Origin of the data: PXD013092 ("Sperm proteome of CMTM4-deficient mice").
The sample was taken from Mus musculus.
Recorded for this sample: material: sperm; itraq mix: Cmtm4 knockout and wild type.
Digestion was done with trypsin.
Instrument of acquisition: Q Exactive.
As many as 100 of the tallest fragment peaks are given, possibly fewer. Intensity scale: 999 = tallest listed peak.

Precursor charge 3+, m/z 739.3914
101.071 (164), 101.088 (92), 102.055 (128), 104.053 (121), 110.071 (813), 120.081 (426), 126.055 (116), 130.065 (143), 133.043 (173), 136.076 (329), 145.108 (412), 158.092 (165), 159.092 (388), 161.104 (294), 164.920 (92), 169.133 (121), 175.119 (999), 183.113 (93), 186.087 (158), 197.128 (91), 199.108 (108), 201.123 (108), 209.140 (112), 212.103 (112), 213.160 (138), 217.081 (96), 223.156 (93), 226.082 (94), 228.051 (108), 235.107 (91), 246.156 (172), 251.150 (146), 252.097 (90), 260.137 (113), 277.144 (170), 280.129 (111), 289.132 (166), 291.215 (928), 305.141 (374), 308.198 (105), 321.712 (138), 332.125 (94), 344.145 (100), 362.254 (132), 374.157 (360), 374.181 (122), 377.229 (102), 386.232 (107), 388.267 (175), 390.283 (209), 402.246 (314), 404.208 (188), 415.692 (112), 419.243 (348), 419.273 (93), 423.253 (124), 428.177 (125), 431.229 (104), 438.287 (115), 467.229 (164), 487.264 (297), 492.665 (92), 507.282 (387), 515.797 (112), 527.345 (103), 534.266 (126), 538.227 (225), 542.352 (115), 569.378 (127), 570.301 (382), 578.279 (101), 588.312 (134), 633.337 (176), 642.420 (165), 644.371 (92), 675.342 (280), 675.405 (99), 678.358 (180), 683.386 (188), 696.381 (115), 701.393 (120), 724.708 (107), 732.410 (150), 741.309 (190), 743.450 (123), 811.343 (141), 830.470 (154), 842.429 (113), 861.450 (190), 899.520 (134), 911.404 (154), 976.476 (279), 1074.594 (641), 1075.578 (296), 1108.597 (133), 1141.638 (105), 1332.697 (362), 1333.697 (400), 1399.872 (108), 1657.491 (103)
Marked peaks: y1 (175.119); tag ion (145.108); b7++ (507.282); y3 (419.243); y8 (976.476); y7 (861.450); b10++ (678.358); y5 (633.337); y2-NH3 (289.132); y1-NH3 (158.092); Q immonium (101.071); y6 (732.410); b6 (899.520); E immonium (102.055); y4 (534.266); M immonium (104.053); b3 (542.352); b5++ (386.232); y7++ (431.229); b5-H2O++ (377.229); VDE internal (344.145)
Suggested sequence: [iTRAQ4plex]-RLQQTQNQVDEVVDIMR (near certain)
Modified residues: an iTRAQ 4-plex tag on the N-terminus; Share of listed intensity explained: 24%; Source protein: Vesicle-associated membrane protein 3 (Vamp3, P63024); Protein's organism: Mus musculus